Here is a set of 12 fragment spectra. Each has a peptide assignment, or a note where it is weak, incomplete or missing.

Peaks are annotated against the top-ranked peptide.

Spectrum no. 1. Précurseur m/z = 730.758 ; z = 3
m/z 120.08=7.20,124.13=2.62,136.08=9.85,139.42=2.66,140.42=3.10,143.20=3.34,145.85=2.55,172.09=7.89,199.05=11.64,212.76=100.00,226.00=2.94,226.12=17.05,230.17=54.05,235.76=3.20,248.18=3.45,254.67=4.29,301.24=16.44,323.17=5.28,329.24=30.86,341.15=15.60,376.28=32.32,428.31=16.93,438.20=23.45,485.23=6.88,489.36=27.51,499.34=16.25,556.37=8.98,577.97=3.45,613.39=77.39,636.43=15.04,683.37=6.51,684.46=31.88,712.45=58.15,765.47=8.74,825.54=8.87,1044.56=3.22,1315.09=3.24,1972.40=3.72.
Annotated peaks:
mz,ion
120.08,imm F
136.08,imm Y
226.12,int. PQ
230.17,whole tag
301.24,a1
323.17,int. PPQ
329.24,b1
341.15,int. PQD
376.28,y1
428.31,b2
438.20,int. PPQD
489.36,y2
499.34,b3
556.37,b4
613.39,b5
636.43,y3
683.37,y9 2+
684.46,a6
712.45,b6
765.47,y4
825.54,b7
Potential peptides:
#1 (tmt)-VVAGGVIPPQDYEFLK(tmt) | 0.99

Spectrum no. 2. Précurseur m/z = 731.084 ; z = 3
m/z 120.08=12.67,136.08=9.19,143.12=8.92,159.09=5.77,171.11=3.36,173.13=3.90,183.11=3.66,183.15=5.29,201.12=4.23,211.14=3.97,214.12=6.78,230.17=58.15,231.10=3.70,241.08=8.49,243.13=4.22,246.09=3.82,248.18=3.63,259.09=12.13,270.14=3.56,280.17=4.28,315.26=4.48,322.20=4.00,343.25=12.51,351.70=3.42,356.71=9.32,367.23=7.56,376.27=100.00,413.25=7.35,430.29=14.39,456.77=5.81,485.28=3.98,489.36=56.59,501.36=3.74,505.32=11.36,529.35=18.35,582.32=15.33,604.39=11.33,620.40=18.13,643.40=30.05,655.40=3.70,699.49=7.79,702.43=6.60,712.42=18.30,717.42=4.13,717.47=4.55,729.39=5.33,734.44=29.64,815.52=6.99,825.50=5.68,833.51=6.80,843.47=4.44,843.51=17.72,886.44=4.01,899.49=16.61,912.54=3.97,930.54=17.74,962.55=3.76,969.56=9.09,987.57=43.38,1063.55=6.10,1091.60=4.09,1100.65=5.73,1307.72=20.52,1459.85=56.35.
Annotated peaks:
mz,ion
143.12,int. GI-CO
171.11,int. GI
173.13,int. SI-CO
183.11,int. SI-H2O
201.12,int. SI
214.12,int. VN
230.17,whole tag
231.10,int. EE-CO
241.08,int. EE-H2O
243.13,int. IE
246.09,int. NM
259.09,int. EE
315.26,a1
343.25,b1
376.27,y1
430.29,b2
489.36,y2
501.36,a3
529.35,b3
620.40,y3
643.40,b4
712.42,b5-H2O
717.42,y4-NH3
734.44,y4
815.52,a6
825.50,b6-H2O
833.51,y5
843.51,b6
912.54,b7-H2O
930.54,b7
962.55,y6
969.56,b8-H2O
987.57,b8
1091.60,y7
1100.65,b9
Potential peptides:
#1 (tmt)-LSVNSISGIEEVNMIK(tmt) | 0.99

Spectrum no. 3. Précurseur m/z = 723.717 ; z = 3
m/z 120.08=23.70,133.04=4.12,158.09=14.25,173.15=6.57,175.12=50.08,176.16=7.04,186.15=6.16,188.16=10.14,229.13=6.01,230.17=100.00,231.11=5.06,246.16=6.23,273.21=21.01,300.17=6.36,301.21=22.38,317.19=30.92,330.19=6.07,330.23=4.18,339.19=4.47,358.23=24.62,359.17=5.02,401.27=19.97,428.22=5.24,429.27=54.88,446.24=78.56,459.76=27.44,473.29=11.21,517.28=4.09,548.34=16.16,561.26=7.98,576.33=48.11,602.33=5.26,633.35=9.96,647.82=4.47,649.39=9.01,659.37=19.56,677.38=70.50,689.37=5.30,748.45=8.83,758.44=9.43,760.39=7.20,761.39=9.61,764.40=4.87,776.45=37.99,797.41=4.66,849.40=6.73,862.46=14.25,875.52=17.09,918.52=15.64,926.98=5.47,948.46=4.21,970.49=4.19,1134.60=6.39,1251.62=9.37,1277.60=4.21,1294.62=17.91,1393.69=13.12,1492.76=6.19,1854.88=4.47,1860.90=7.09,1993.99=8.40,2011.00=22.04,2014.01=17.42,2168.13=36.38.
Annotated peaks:
mz,ion
158.09,y1-NH3
175.12,y1
230.17,whole tag
273.21,a1
301.21,b1
330.23,a2
358.23,b2
649.39,a5
659.37,b5-H2O
677.38,b5
797.41,b13 2+
1492.76,b12
Potential peptides:
#1 (tmt)-AGGVYNMVVTRDTSRASR | 0.90

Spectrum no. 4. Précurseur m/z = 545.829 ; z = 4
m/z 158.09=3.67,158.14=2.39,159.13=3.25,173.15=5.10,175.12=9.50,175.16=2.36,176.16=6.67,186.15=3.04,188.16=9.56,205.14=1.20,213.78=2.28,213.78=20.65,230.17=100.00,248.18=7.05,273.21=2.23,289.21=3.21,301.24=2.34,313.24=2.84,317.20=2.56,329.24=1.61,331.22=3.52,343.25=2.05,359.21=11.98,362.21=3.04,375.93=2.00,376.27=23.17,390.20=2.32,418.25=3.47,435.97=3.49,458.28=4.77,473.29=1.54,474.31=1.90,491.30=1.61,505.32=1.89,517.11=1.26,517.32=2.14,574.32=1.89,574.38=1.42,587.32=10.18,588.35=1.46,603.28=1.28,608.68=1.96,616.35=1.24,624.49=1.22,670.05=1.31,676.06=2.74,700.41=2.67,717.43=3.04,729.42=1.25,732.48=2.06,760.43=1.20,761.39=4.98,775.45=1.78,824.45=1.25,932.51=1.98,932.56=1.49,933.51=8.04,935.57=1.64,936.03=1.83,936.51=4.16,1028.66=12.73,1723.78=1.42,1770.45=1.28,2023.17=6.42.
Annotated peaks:
mz,ion
230.17,whole tag
289.21,a1
317.20,b1
376.27,y1
418.25,b2
473.29,y2-H2O
491.30,y2
517.32,b3
588.35,y9 3+
761.39,b5
Potential peptides:
#1 (tmt)-STVEDDK(tmt)VK(tmt)DK(tmt) | 0.90

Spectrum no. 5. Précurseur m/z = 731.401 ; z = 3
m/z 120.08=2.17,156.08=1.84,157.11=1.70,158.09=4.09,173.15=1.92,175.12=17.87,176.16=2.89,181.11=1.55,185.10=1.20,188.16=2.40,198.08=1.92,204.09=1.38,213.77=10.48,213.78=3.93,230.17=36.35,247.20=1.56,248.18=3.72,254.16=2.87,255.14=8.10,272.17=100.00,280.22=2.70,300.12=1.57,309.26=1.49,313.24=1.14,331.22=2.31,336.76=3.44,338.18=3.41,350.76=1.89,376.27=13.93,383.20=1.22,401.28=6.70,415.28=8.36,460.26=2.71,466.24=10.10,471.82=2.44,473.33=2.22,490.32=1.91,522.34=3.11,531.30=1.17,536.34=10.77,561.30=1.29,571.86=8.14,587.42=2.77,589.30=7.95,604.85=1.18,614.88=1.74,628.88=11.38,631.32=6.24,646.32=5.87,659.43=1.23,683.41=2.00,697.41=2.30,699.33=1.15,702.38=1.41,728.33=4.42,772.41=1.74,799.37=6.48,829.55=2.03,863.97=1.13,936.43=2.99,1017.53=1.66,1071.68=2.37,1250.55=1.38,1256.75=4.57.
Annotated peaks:
mz,ion
120.08,imm F
157.11,y1-H2O
158.09,y1-NH3
175.12,y1
230.17,whole tag
338.18,y2
350.76,b2 2+
415.28,b3 2+
466.24,y3
471.82,b4 2+
536.34,b5 2+
571.86,b6 2+
587.42,b1
628.88,b7 2+
697.41,b8 2+
728.33,y5
799.37,y6
829.55,b3
863.97,b11 2+
936.43,y7
1071.68,b5
1250.55,y10
1256.75,b7
Potential peptides:
#1 (tmt)-K(tmt)LELEANHAFDQYR | 0.99

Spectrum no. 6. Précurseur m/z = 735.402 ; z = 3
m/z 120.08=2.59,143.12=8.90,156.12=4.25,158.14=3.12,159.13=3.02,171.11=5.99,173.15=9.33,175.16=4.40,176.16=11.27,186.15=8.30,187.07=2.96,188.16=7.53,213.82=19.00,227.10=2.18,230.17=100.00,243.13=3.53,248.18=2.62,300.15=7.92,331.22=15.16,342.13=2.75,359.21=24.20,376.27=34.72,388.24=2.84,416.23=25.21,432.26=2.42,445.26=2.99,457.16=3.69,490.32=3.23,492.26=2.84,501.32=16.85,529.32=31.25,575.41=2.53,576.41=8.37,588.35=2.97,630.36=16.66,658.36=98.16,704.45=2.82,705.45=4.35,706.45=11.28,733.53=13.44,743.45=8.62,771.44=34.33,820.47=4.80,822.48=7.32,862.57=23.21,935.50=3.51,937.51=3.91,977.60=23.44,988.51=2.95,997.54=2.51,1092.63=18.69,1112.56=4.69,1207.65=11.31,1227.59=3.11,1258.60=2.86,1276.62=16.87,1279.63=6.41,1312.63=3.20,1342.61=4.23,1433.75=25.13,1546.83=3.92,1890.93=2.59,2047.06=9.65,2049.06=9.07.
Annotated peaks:
mz,ion
143.12,int. GL-CO
171.11,int. GL
227.10,int. PE
230.17,whole tag
243.13,int. LE
300.15,int. GLE
331.22,a1
342.13,int. PED
359.21,b1
376.27,y1
388.24,a2
416.23,b2
457.16,int. PEDD
501.32,a3
529.32,b3
630.36,a4
658.36,b4
733.53,y2
743.45,a5
771.44,b5
862.57,y3
977.60,y4
997.54,b7
1092.63,y5
1112.56,b8
1207.65,y6
1227.59,b9
1342.61,b10
1433.75,y8
1546.83,y9
Potential peptides:
#1 (tmt)-EGLELPEDDDEK(tmt)K(tmt) | 0.99

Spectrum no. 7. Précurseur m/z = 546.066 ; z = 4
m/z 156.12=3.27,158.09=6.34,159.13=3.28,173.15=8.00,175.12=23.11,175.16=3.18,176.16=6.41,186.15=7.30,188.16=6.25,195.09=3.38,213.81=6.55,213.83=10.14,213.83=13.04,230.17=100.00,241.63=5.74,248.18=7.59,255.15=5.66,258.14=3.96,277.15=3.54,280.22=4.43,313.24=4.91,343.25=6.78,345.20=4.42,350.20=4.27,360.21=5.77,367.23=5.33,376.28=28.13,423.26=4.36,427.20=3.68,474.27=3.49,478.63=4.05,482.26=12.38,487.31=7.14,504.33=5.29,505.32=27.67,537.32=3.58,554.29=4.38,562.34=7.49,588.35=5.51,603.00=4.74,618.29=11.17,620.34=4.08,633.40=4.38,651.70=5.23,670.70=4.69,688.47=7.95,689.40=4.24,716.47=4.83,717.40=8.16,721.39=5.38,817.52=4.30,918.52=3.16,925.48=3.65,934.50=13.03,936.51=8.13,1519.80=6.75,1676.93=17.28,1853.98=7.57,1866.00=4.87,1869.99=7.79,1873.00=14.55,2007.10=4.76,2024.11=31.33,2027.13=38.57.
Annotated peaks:
mz,ion
230.17,whole tag
376.28,y1
423.26,b3 2+
487.31,y2-H2O
505.32,y2
620.34,y3
688.47,a2
716.47,b2
721.39,y4
817.52,a3
1676.93,b8
Potential peptides:
#1 (tmt)-K(tmt)EEEK(tmt)ETDEK(tmt) | 0.99

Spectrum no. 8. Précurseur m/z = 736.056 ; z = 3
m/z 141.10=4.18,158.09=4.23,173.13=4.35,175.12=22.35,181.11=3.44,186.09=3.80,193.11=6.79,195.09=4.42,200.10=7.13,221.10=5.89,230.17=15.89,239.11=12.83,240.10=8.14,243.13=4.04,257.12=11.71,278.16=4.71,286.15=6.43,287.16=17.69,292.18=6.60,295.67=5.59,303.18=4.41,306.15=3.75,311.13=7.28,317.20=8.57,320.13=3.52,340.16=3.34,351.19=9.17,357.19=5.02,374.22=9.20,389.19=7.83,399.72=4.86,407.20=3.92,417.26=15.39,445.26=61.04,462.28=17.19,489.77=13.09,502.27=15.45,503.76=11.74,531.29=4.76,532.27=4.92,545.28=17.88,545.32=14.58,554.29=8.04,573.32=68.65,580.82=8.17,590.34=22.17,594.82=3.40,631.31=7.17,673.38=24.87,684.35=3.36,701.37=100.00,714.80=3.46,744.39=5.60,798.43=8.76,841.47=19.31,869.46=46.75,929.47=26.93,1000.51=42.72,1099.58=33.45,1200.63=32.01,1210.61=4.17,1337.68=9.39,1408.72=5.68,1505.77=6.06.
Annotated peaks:
mz,ion
200.10,a2
230.17,whole tag
351.19,b6 2+
399.72,b7 2+
673.38,a6
684.35,b6-NH3
701.37,b6
744.39,y11-H2O 2+
798.43,b7
841.47,a8
869.46,b8
Potential peptides:
#1 (ac)-ANFLGRPAFILSC(cam)EPDK(tmt) | 0.75

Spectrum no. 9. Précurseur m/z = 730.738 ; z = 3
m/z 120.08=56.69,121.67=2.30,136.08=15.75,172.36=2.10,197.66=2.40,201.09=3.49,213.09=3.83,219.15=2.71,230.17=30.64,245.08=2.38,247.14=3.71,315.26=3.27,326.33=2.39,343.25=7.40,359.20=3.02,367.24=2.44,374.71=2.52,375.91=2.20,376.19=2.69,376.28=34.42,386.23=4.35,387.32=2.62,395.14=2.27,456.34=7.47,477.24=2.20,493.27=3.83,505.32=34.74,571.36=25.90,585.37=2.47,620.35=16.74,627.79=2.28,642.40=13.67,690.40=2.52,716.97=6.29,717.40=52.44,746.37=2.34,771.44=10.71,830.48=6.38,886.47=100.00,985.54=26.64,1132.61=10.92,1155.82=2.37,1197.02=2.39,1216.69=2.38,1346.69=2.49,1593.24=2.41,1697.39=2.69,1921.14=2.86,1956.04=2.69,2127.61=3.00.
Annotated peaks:
mz,ion
120.08,imm F
201.09,int. AE
213.09,int. PD
219.15,int. VF-CO
230.17,whole tag
245.08,int. ED
247.14,int. VF
315.26,a1
343.25,b1
359.20,y4 2+
376.19,int. FVE
376.28,y1
456.34,b2
505.32,y2
571.36,b3
620.35,y3
642.40,b4
717.40,y4
771.44,b5
830.48,y5
886.47,b6
985.54,b7
1132.61,b8
Potential peptides:
#1 (tmt)-LLDAEDVFVELPDEK(tmt) | 0.99

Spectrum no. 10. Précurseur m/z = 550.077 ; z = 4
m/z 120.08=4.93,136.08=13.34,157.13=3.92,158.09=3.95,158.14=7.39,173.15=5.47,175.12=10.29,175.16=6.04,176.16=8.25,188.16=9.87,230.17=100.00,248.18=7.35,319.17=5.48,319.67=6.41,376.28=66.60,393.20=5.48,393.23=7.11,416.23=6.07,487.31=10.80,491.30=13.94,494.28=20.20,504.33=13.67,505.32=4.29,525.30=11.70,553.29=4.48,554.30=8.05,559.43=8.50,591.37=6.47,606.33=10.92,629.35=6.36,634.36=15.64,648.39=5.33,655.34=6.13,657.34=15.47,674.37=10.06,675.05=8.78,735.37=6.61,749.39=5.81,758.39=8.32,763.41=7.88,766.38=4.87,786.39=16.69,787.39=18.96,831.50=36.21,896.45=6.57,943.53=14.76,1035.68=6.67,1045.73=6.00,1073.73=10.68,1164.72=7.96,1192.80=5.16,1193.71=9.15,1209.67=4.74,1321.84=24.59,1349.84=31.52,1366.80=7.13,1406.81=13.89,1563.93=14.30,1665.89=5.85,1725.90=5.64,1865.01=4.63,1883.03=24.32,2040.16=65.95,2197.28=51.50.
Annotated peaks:
mz,ion
120.08,imm F
230.17,whole tag
376.28,y1
491.30,y2
559.43,a1
606.33,y3
735.37,y4
1045.73,a3
1073.73,b3
1321.84,a5
1349.84,b5
2197.28,p
Potential peptides:
#1 (tmt)-K(tmt)K(tmt)EFELEDDK(tmt) | 0.99

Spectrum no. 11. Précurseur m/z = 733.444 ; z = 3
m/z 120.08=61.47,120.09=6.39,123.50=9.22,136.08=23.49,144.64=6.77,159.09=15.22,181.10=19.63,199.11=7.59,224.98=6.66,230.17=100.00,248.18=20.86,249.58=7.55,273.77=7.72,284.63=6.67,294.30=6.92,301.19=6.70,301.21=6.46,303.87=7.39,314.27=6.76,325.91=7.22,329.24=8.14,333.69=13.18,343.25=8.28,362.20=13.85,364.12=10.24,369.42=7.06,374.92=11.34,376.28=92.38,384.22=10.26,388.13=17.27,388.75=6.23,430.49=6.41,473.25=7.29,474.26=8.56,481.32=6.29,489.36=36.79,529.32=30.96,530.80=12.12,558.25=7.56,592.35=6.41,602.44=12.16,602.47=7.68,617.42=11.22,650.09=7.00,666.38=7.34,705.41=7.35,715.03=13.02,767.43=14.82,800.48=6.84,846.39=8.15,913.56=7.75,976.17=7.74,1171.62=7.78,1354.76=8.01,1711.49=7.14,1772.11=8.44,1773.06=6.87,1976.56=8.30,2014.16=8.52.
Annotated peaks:
mz,ion
136.08,imm Y
230.17,whole tag
301.21,b1
333.69,b4 2+
376.28,y1
384.22,b5 2+
474.26,b7-H2O 2+
489.36,y2
529.32,b3
530.80,b8-H2O 2+
602.44,y3
666.38,b4
767.43,b5
Potential peptides:
#1 (tmt)-ALDHTPTLIELYIIK(tmt) | 0.99

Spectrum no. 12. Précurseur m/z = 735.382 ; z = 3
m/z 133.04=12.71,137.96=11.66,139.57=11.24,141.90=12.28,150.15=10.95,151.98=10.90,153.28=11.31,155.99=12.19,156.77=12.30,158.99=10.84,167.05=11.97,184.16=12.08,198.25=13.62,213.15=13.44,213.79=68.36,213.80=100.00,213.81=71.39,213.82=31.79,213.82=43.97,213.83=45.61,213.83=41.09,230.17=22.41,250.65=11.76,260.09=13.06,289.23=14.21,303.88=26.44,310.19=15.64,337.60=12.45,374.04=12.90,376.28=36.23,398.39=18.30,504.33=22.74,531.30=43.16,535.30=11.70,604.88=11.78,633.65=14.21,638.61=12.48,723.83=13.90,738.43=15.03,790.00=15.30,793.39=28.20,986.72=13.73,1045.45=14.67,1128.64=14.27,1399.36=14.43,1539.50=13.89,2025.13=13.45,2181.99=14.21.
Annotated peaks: -
Potential peptides: no reliable match

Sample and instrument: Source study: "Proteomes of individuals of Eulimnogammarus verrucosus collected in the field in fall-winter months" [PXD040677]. Whole animals ground in liquid nitrogen, SDS lysis, SP3 reduction, alkylation, trypsin digestion and TMT 10-plex labelling; nano-UPLC C18 reversed-phase 150 min gradient, Q Exactive HF, HCD; MaxQuant processing. Experimental condition: organism: Eulimnogammarus verrucosus; material: whole body; setting: lake littoral, field collected. Digestion was done with trypsin. Mass spectrometer used: Q Exactive HF. Multiply charged fragments may be listed at their singly charged m/z, since the data were charge-deconvoluted.